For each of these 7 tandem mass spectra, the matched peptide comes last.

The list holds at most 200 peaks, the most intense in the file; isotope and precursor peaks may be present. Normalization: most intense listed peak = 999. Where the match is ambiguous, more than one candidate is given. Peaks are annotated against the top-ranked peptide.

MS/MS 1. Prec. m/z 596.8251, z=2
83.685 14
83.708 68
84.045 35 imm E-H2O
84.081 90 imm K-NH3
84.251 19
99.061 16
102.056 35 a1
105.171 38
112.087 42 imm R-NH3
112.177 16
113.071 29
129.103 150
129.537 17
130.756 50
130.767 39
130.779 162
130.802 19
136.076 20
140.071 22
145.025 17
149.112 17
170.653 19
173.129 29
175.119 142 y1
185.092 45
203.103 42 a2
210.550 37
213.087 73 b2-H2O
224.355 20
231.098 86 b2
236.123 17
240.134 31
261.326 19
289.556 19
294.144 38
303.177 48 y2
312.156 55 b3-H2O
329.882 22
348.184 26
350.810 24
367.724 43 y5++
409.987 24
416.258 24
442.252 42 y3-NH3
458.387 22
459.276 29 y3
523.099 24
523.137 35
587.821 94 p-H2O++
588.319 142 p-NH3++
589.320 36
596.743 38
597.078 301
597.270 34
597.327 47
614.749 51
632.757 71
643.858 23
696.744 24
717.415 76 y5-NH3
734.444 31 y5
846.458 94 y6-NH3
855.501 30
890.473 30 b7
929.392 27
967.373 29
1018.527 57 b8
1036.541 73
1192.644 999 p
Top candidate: ETVEKFRQR
Confidence in the match: 99%
Alternative assignments: nothing close
PTMs: none; Bond coverage: 5 of 8; Protein match: COMM domain-containing protein 10 (COMMD10, Q9Y6G5)

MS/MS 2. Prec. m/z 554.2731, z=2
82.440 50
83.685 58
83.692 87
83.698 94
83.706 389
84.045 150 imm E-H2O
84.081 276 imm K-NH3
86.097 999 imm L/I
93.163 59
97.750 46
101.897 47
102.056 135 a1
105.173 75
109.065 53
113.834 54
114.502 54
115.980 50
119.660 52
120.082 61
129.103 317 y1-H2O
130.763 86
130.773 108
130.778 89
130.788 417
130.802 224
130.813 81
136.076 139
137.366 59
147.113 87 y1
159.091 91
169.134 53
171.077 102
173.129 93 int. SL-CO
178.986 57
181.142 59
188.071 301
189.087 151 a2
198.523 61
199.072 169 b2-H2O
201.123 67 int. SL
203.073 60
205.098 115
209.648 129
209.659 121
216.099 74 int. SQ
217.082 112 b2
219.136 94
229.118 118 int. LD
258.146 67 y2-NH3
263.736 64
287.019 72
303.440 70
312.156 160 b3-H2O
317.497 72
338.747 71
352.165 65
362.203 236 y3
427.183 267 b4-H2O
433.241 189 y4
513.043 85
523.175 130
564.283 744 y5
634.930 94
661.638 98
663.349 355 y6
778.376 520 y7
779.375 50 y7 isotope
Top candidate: ESLDVMASQK
Confidence in the match: 99%
Alternative assignments: nothing close
PTMs: none; Bond coverage: 7 of 9; Protein match: Myelin basic protein (MBP, P02686)

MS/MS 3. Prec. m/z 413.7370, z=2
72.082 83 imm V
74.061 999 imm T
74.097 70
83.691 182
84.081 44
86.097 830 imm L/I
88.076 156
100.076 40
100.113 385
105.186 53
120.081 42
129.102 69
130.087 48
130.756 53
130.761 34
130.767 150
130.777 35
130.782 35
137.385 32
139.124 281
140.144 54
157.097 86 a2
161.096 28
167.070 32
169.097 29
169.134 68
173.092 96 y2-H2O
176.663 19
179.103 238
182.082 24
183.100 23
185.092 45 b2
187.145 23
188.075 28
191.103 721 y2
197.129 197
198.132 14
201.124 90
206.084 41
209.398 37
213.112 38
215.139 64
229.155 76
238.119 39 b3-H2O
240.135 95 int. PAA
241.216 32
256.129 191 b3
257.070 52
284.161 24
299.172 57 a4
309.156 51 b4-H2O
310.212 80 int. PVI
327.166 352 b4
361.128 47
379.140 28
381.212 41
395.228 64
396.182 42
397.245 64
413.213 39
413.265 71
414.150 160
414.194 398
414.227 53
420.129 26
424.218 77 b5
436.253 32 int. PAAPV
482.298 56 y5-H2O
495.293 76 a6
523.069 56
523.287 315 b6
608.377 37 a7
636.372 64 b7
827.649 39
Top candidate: SPAAPVITA
Confidence in the match: 99%
Alternative assignments: nothing close
PTMs: none; Bond coverage: 6 of 8; Protein match: Protein PRRC2C (PRRC2C, Q9Y520)

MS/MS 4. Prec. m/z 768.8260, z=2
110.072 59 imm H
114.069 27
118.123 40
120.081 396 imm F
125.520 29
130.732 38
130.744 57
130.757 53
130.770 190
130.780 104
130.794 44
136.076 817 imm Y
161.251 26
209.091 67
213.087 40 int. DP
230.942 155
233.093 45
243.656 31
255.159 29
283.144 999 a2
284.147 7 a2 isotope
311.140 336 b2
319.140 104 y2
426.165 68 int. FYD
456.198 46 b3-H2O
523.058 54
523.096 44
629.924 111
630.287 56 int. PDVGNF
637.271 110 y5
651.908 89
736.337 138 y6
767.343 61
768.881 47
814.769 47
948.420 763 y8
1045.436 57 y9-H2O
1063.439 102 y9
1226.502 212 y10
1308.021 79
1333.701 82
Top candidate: YFYDPDVGNFHY
Confidence in the match: 99%
Alternative assignments: nothing close
PTMs: none; Bond coverage: 6 of 11; Protein match: Histone deacetylase 3 (HDAC3, O15379)

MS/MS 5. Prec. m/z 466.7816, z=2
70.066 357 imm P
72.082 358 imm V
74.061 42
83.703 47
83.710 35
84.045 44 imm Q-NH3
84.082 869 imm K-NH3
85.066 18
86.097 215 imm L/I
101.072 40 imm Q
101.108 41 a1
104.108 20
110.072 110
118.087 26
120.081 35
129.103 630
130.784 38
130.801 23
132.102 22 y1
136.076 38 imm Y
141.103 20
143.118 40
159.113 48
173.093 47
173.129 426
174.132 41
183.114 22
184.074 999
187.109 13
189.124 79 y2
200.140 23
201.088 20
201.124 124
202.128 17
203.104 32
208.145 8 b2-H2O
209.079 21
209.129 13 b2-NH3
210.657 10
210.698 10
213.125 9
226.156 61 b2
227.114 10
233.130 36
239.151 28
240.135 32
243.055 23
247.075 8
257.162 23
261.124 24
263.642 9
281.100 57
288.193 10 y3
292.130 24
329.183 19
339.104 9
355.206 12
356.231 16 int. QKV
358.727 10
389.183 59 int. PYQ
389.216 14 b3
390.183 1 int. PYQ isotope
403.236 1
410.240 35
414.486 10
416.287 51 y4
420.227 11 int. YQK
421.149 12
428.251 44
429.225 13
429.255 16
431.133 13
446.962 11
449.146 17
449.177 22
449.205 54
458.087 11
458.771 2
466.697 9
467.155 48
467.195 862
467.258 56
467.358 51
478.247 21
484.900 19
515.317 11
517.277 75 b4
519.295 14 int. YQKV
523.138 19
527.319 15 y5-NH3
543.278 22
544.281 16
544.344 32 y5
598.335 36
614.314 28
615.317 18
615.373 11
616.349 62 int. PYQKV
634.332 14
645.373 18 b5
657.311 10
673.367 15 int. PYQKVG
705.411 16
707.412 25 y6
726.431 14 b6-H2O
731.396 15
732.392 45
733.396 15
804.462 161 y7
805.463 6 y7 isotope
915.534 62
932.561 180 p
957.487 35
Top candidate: KPYQKVGL
Confidence in the match: 99%
Alternative assignments: nothing close
PTMs: none; Bond coverage: 7 of 7; Protein match: SWI/SNF-related matrix-associated actin-dependent regulator of chromatin subfamily A containing DEAD/H box 1 (SMARCAD1, Q9H4L7)

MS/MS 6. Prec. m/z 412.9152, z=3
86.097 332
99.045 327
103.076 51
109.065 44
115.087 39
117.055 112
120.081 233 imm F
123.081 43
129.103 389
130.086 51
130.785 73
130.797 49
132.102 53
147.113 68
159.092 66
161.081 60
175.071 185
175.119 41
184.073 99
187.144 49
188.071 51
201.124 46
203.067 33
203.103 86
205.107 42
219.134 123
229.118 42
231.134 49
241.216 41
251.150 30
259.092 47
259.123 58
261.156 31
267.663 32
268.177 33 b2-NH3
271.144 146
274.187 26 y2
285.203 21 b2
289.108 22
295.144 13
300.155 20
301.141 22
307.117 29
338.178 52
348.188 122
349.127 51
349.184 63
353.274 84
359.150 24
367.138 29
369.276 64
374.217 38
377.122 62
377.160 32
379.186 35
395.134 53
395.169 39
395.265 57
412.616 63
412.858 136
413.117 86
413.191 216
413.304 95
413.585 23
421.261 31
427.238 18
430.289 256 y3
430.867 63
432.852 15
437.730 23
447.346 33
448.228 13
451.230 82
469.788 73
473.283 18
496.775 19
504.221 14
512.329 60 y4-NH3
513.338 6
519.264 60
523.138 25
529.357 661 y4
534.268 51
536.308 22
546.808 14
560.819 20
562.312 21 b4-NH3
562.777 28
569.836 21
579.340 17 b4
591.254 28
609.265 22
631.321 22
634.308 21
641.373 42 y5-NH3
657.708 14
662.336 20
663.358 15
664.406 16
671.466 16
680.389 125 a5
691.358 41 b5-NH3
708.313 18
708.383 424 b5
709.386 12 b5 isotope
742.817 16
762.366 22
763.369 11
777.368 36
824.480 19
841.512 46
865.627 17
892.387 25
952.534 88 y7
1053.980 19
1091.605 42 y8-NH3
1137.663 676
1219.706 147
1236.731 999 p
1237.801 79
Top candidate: KRFFEVRRV
Confidence in the match: 99%
Alternative assignments: nothing close
PTMs: none; Bond coverage: 5 of 8; Protein match: Transmembrane emp24 domain-containing protein 2 (TMED2, Q15363)

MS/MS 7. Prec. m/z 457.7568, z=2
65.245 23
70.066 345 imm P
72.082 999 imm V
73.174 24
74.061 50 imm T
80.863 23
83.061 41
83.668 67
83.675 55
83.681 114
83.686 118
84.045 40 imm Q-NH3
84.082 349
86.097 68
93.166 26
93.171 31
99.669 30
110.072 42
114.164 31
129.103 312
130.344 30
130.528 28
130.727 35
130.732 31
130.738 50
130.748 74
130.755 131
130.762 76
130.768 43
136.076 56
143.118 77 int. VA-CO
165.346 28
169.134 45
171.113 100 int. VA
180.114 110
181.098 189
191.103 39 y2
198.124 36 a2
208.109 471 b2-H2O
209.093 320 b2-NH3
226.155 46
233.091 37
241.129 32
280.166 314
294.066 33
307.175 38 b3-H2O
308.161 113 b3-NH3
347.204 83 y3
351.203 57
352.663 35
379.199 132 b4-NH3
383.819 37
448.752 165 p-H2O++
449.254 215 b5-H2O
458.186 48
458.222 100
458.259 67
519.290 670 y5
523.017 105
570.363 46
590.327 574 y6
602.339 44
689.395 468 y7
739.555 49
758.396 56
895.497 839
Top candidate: QPVAATRTA
Confidence in the match: 99%
Alternative assignments: nothing close
PTMs: none; Bond coverage: 5 of 8; Protein match: Myeloperoxidase (MPO, P05164)

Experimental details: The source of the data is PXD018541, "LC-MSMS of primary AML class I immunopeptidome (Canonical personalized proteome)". Organism(s): Homo sapiens. No protease step here; the peptides were measured undigested. The mass spectrometer was Q Exactive HF.